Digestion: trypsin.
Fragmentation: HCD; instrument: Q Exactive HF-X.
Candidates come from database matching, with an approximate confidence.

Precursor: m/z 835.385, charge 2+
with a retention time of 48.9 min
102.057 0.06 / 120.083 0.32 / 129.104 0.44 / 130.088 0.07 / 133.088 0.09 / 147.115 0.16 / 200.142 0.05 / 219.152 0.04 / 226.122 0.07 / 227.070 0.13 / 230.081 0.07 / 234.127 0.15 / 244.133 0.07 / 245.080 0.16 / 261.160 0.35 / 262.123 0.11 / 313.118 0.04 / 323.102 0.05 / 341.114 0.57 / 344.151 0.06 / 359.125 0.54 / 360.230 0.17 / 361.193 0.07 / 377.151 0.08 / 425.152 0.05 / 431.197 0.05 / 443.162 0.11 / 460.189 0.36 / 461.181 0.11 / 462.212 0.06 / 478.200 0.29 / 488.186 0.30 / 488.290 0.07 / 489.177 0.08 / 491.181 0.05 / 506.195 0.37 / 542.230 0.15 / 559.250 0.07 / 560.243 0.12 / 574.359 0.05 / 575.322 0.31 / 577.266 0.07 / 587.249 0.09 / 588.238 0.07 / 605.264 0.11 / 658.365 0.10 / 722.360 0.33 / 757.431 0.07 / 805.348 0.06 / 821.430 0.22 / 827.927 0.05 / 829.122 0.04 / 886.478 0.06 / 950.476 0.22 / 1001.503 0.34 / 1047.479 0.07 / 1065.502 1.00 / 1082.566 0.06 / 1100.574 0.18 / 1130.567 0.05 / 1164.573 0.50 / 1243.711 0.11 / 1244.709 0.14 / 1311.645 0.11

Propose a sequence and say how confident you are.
{"EDNFVDEVM(ox)SQVNK": "99%"}

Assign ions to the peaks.
mz,ion
1065.502,y9
341.114,b3-H2O
359.125,b3
1164.573,y10
129.104,y1-H2O
506.195,b4
261.160,y2
1001.503,y9-CH4SO
722.360,y6
120.083,F immonium
575.322,y5
488.186,b4-H2O
478.200,a4
950.476,y8
821.430,y7
1100.574,y10-CH4SO
360.230,y3
245.080,b2
147.115,y1
234.127,internal NF-CO
227.070,b2-H2O
262.123,internal NF
605.264,b5
1311.645,y11
658.365,y6-CH4SO
587.249,b5-H2O
377.151,internal DNF
130.088,y1-NH3
757.431,y7-CH4SO
244.133,y2-NH3
230.081,internal DN
488.290,y4
588.238,b5-NH3
361.193,internal NFV
577.266,a5
886.478,y8-CH4SO
102.057,a1
344.151,internal VDE

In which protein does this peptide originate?
Elongation factor Ts (tsf, A0AAW8RBL8, Carnobacterium divergens), residues 280 to 293.